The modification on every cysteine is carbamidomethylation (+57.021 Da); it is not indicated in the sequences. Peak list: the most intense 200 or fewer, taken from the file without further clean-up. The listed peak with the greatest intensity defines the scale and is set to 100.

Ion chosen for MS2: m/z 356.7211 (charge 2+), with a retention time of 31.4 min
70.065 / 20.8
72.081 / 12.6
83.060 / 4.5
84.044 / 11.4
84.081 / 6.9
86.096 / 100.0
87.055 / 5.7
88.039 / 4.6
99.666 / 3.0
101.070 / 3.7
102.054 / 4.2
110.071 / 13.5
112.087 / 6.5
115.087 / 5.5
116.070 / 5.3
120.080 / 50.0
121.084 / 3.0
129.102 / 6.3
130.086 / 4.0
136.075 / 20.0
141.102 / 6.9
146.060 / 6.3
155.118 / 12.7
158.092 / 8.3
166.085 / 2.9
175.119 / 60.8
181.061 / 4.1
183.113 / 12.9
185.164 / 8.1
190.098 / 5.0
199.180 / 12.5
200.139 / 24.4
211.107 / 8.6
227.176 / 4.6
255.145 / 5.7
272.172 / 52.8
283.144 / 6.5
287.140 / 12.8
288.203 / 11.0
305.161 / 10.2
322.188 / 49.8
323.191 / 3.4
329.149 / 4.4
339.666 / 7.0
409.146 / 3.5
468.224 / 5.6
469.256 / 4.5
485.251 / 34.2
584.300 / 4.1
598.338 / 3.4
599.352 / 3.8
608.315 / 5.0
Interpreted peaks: 70.065 imm. P, 84.081 imm. K-17, 129.102 y1-18, 130.086 y1-17, 183.113 b2-17, 200.139 b2
Possible peptides:
- KAAPTPK (0.60)
Measured neutral mass: 711.428 Da

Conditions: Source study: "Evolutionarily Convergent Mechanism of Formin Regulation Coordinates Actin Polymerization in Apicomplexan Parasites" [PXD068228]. Organism: Toxoplasma gondii ME49. Enzyme: trypsin. The experiment used Orbitrap Eclipse as its mass spectrometer.